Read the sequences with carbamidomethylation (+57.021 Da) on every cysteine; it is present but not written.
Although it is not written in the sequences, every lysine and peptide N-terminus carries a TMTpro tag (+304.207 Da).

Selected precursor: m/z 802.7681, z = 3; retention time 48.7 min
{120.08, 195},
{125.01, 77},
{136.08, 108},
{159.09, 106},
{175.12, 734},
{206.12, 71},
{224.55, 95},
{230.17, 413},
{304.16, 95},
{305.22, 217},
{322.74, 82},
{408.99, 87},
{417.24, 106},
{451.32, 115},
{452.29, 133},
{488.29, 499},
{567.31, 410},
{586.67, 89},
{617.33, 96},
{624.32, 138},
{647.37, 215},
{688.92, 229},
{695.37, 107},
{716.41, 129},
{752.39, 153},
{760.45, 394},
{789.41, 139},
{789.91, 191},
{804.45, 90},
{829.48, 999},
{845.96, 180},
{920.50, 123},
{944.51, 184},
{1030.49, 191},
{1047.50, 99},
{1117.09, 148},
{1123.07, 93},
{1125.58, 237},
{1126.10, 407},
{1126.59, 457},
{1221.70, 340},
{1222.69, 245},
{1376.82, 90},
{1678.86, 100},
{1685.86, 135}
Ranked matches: {"FDGAGYDKDLVEALER": "99%"}
Formula: C95[13C]14H170N22[15N]4O34
Calculated monoisotopic mass: 2405.2724 Da
Source protein: Katanin p60 ATPase-containing subunit A-like 1 (Katnal1, Q8K0T4)
Location: 179-194
Observed mass: 2405.282 Da
Order not fixed by the main ion series: Y6-D7
Peak assignments:
175.12 → y1
304.16 → y2
417.24 → y3
488.29 → y4
617.33 → y5
829.48 → y7
944.51 → y8
1376.82 → y9
688.92 → y9 2+
920.50 → y14 2+
452.29 → b1
567.31 → b2
624.32 → b3
695.37 → b4
752.39 → b5
1030.49 → b7
789.41 → b9 2+
845.96 → b10 2+
120.08 → F immonium
136.08 → Y immonium
305.22 → whole tag
789.91 → b9 2+ iso1

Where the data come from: The sample comes from Mus musculus. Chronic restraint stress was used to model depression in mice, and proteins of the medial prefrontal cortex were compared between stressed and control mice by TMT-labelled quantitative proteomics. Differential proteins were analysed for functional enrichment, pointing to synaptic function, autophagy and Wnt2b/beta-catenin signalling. Protease for the digest: trypsin. Run on Orbitrap Fusion Lumos.